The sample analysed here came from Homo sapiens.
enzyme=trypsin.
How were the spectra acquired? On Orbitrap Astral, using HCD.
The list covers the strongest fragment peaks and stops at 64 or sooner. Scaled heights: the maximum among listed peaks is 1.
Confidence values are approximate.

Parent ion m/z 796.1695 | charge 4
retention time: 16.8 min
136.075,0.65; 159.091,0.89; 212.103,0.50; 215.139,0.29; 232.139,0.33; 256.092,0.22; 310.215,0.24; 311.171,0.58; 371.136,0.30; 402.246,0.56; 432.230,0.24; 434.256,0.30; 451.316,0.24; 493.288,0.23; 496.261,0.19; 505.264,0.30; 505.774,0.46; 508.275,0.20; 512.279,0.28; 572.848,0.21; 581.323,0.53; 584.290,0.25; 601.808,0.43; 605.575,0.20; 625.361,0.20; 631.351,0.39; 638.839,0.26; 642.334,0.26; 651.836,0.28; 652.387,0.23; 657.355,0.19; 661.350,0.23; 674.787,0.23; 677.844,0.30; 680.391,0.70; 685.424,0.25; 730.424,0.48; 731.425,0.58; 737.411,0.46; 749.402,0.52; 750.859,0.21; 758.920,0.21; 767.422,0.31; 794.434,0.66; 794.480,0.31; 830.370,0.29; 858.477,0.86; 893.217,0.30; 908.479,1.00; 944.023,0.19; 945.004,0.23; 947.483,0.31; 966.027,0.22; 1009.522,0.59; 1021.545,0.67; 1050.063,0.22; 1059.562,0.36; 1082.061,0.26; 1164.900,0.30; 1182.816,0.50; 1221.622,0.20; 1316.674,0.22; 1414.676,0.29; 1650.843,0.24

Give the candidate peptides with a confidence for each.
1) [TMTpro]-EFVGGNTPNVLTLVDNWYQVTQGIGR 0.99

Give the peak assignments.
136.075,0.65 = imm Y; 159.091,0.89 = imm W; 212.103,0.50 = internal-PN; 215.139,0.29 = internal-LT; 232.139,0.33 = y2; 256.092,0.22 = ?; 310.215,0.24 = ?; 311.171,0.58 = internal-PNV; 371.136,0.30 = ?; 402.246,0.56 = y4; 432.230,0.24 = ?; 434.256,0.30 = b1; 451.316,0.24 = ?; 493.288,0.23 = ?; 496.261,0.19 = ?; 505.264,0.30 = ?; 505.774,0.46 = ?; 508.275,0.20 = ?; 512.279,0.28 = ?; 572.848,0.21 = ?; 581.323,0.53 = b2; 584.290,0.25 = ?; 601.808,0.43 = ?; 605.575,0.20 = ?; 625.361,0.20 = ?; 631.351,0.39 = y6; 638.839,0.26 = ?; 642.334,0.26 = ?; 651.836,0.28 = ?; 652.387,0.23 = ?; 657.355,0.19 = ?; 661.350,0.23 = ?; 674.787,0.23 = ?; 677.844,0.30 = ?; 680.391,0.70 = b3; 685.424,0.25 = ?; 730.424,0.48 = y7; 731.425,0.58 = ?; 737.411,0.46 = b4; 749.402,0.52 = ?; 750.859,0.21 = ?; 758.920,0.21 = ?; 767.422,0.31 = ?; 794.434,0.66 = b5; 794.480,0.31 = ?; 830.370,0.29 = ?; 858.477,0.86 = y8; 893.217,0.30 = ?; 908.479,1.00 = b6; 944.023,0.19 = ?; 945.004,0.23 = ?; 947.483,0.31 = ?; 966.027,0.22 = ?; 1009.522,0.59 = b7; 1021.545,0.67 = y9; 1050.063,0.22 = ?; 1059.562,0.36 = ?; 1082.061,0.26 = ?; 1164.900,0.30 = ?; 1182.816,0.50 = ?; 1221.622,0.20 = ?; 1316.674,0.22 = ?; 1414.676,0.29 = ?; 1650.843,0.24 = ?

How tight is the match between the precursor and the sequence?
Error -1.2 ppm vs. calculated m/z 796.1705.

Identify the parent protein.
Apolipoprotein L2 (APOL2, Q9BQE5), residues 197 to 222.

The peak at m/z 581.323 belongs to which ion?
m/z 581.323: b2, the first 2 residues (EF), charge 1+.

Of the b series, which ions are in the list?
b1, b2, b3, b4, b5, b6 and b7.